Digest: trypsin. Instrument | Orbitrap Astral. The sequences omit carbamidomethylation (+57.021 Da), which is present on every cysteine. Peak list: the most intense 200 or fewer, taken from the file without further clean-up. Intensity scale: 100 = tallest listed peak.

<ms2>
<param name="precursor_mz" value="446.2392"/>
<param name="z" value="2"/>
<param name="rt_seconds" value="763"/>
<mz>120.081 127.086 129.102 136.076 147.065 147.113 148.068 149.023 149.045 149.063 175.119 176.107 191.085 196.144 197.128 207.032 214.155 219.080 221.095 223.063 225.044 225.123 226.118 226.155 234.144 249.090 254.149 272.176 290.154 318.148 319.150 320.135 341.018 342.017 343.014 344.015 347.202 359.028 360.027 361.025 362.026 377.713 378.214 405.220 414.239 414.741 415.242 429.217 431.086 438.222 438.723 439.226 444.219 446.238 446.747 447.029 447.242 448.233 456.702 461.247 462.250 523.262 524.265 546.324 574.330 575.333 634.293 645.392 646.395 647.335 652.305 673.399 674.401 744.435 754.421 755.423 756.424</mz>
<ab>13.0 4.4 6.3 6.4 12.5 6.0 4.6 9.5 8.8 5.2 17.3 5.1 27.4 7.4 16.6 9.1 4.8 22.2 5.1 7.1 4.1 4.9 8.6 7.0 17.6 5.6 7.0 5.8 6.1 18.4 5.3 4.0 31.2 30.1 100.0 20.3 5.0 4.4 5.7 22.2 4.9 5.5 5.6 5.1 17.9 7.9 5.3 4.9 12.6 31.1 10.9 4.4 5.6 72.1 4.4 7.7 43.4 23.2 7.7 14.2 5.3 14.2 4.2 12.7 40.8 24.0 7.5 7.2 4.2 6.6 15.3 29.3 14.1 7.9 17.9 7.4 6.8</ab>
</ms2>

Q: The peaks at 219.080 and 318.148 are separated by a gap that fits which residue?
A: The gap is 99.068, which matches valine (V), residue mass 99.068.

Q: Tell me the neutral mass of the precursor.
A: With 1.00728 as the proton mass, (m/z − 1.00728) × 2 = 890.464 Da.

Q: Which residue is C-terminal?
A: R, arginine.

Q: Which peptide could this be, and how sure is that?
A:
1) M(+15.99)AVLNTAR - 0.99

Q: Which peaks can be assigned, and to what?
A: y1 175.119, a2 191.085, b2 219.080, b3-CH4SO 254.149, a3 290.154, b3 318.148, b3 M+1 319.150, y3 347.202, precursor-CH4SO++ 414.239, precursor-CH4SO++ M+1 414.741, precursor-CH4SO++ M+2 415.242, y4-NH3 444.219, precursor++ 446.238, y4 461.247, y4 M+1 462.250, y5 574.330, y5 M+1 575.333, y6 673.399, y6 M+1 674.401, y7 744.435